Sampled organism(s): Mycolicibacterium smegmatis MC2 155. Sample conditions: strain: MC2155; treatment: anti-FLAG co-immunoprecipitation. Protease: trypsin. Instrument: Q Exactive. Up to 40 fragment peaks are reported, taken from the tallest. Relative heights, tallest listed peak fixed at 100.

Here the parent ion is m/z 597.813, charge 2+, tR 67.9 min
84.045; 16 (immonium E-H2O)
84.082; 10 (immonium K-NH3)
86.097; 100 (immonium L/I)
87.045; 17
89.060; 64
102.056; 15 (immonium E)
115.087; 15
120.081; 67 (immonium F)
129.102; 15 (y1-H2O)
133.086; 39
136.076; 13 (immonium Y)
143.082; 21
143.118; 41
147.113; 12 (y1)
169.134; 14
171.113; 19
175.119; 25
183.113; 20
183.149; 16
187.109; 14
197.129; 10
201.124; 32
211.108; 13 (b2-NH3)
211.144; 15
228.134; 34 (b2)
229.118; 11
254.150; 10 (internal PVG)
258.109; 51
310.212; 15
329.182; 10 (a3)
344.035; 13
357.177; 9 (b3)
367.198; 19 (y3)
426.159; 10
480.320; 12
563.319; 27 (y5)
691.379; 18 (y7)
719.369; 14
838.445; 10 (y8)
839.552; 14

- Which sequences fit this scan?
  LNEFGAPVGYK
How sure: 99%
Other candidates: none close

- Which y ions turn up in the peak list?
  y1, y3, y5, y7 and y8.